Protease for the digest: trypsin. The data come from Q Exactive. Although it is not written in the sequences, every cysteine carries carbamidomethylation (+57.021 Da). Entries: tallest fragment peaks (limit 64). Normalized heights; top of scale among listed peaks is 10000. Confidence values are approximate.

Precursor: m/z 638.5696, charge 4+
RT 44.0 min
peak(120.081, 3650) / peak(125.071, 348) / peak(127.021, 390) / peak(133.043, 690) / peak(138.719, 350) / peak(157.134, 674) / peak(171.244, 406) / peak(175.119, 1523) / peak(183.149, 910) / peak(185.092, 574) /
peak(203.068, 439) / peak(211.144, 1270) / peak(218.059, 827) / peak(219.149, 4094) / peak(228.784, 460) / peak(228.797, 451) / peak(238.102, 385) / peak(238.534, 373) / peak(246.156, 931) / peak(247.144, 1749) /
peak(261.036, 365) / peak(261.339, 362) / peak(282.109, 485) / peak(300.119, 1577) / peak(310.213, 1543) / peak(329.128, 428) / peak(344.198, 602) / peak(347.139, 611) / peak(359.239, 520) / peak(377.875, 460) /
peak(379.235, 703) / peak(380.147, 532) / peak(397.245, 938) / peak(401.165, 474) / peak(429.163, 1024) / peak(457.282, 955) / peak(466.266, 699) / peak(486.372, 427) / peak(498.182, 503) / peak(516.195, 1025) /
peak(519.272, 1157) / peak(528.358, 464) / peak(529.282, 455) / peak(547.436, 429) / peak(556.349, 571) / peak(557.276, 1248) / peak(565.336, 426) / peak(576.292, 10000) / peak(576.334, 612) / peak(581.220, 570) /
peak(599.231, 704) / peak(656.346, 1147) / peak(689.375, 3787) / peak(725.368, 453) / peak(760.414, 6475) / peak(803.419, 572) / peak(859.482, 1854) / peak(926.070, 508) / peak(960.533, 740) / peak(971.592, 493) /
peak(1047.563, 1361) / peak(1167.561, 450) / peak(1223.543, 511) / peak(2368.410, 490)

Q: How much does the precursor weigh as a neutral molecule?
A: (m/z − 1.00728) × 4 = 2550.249 Da.

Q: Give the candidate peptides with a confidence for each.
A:
#1 VFPLVSCVSSPSDESTVALGCLAR - 99%

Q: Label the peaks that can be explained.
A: 576.292 y5, 760.414 y7, 219.149 a2, 689.375 y6, 120.081 F immonium, 859.482 y8, 247.144 b2, 300.119 internal PSD, 310.213 internal PLV, 175.119 y1, 1047.563 y10, 211.144 internal PL, 557.276 internal PLVSC, 519.272 y4, 656.346 internal PLVSCV, 516.195 internal PSDES, 429.163 internal PSDE, 457.282 b4, 397.245 internal PLVS, 246.156 y2, 183.149 internal PL-CO, 218.059 internal GC, 960.533 y9, 133.043 C(cam) immonium, 347.139 internal VSC, 344.198 b3, 185.092 internal SP, 803.419 b7, 556.349 b5, 359.239 y3, 282.109 internal PSD-H2O, 528.358 a5, 203.068 internal SD, 329.128 internal VSC-H2O

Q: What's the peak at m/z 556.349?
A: m/z 556.349 is labelled b5, which refers to the first 5 residues (VFPLV), charge 1+.

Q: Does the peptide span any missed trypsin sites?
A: Missed cleavages: none.

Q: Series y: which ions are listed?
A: y1, y2, y3, y4, y5, y6, y7, y8, y9 and y10.